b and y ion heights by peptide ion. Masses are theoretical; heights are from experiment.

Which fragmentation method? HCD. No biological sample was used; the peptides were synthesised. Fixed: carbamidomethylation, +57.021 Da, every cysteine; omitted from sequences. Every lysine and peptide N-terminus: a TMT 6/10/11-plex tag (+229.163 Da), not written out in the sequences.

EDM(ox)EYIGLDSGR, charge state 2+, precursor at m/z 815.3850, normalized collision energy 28
175.119: 0.08 y1 / 232.140: 0.02 y2 / 319.172: 1.00 y3 / 359.213: 0.12 b1 / 434.199: 0.05 y4 / 474.240: 0.36 b2 / 547.283: 0.01 y5 / 604.305: 0.10 y6 /
621.275: 0.02 b3 / 717.389: 0.04 y7 / 750.318: 0.08 b4 / 880.452: 0.10 y8 / 913.381: 0.08 b5 / 1009.495: 0.02 y9 / 1026.465: 0.06 b6 / 1083.487: 0.03 b7 /
1156.530: 0.08 y10 / 1196.571: 0.03 b8 / 1271.557: 0.02 y11 / 1311.598: 0.18 b9

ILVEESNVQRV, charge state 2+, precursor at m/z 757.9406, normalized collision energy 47
118.086: 0.03 y1 / 274.187: 0.09 y2 / 343.254: 1.00 b1 / 402.246: 0.14 y3 / 456.338: 0.82 b2 / 501.314: 0.07 y4 / 555.407: 0.44 b3 / 615.357: 0.02 y5 /
684.449: 0.36 b4 / 702.389: 0.13 y6 / 813.492: 0.22 b5 / 831.432: 0.08 y7 / 900.524: 0.13 b6 / 960.474: 0.11 y8 / 1014.567: 0.08 b7 / 1059.543: 0.03 y9 /
1172.627: 0.04 y10

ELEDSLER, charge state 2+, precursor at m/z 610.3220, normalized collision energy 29
175.119: 0.53 y1 / 304.162: 0.02 y2 / 359.213: 0.18 b1 / 472.297: 0.06 b2 / 504.278: 0.99 y4 / 619.305: 0.13 y5 / 716.366: 1.00 b4 / 748.347: 0.04 y6 /
803.398: 0.20 b5 / 861.431: 0.13 y7 / 916.482: 0.17 b6 / 1045.525: 0.35 b7

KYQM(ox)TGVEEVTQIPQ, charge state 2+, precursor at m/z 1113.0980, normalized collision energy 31
147.076: 0.12 y1 / 244.129: 1.00 y2 / 357.213: 0.09 y3 / 587.428: 0.06 b1 / 641.865: 0.11 b7^2+ / 706.386: 0.17 b8^2+ / 750.491: 0.03 b2 / 770.908: 0.66 b9^2+ /
820.442: 0.66 b10^2+ / 870.966: 0.55 b11^2+ / 878.550: 0.04 b3 / 934.995: 0.99 b12^2+ / 991.537: 0.31 b13^2+ / 1025.585: 0.02 b4 / 1126.633: 0.02 b5 / 1282.723: 0.04 b7 /
1411.766: 0.03 b8 / 1540.808: 0.04 b9 / 1639.877: 0.04 b10 / 1740.924: 0.02 b11 / 1868.983: 0.02 b12 / 1982.067: 0.02 b13

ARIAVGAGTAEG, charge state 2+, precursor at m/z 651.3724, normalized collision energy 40
205.082: 0.11 y2 / 276.119: 0.07 y3 / 301.207: 0.06 b1 / 399.263: 0.12 b6^2+ / 434.782: 0.17 b7^2+ / 457.308: 0.10 b2 / 463.293: 0.56 b8^2+ / 513.817: 1.00 b9^2+ /
549.335: 0.42 b10^2+ / 570.393: 0.03 b3 / 613.856: 0.23 b11^2+ / 641.430: 0.08 b4 / 740.498: 0.08 b5 / 797.519: 0.10 b6 / 868.557: 0.10 b7 / 925.578: 0.20 b8 /
1001.537: 0.02 y11 / 1026.626: 0.13 b9 / 1097.663: 0.06 b10

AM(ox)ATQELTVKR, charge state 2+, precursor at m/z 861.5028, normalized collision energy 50
175.119: 0.75 y1 / 301.207: 1.00 b1 / 448.243: 0.06 b2 / 532.377: 0.12 y2 / 551.843: 0.02 y7^2+ / 620.328: 0.03 b4 / 631.445: 0.13 y3 / 732.493: 0.06 y4 /
845.577: 0.14 y5 / 974.620: 0.06 y6 / 1102.678: 0.16 y7 / 1203.726: 0.04 y8 / 1274.763: 0.09 y9

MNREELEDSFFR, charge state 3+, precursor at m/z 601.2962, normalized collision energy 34
175.119: 0.39 y1 / 316.181: 0.12 b3^2+ / 322.187: 0.05 y2 / 361.211: 0.08 b1 / 380.702: 0.08 b4^2+ / 445.224: 0.26 b5^2+ / 457.224: 0.02 y7^2+ / 469.256: 0.05 y3 /
475.254: 0.06 b2 / 501.766: 0.05 b6^2+ / 556.288: 0.65 y4 / 566.287: 0.16 b7^2+ / 623.800: 1.00 b8^2+ / 664.318: 0.02 y10^2+ / 667.316: 0.43 b9^2+ / 671.315: 0.24 y5 /
721.339: 0.04 y11^2+ / 740.851: 0.26 b10^2+ / 800.357: 0.24 y6 / 814.385: 0.12 b11^2+ / 913.441: 0.13 y7 / 1042.484: 0.04 y8 / 1171.527: 0.02 y9

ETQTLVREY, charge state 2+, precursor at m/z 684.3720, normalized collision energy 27
182.081: 0.08 y1 / 311.124: 0.10 y2 / 359.213: 0.66 b1 / 460.260: 0.24 b2 / 467.225: 0.20 y3 / 529.314: 0.95 b7^2+ / 588.319: 0.34 b3 / 593.835: 0.99 b8^2+ /
679.377: 0.23 y5 / 689.367: 0.74 b4 / 780.425: 0.27 y6 / 802.451: 1.00 b5 / 901.519: 0.88 b6 / 908.484: 0.29 y7 / 1009.531: 0.86 y8

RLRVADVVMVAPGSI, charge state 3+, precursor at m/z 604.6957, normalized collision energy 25
132.102: 0.03 y1 / 219.134: 0.06 y2 / 373.208: 0.40 y4 / 444.245: 0.04 y5 / 470.798: 0.02 b6^2+ / 569.867: 0.01 b8^2+ / 635.387: 0.05 b9^2+ / 684.921: 0.15 b10^2+ /
720.440: 1.00 b11^2+ / 797.477: 0.08 b13^2+ / 840.993: 0.06 b14^2+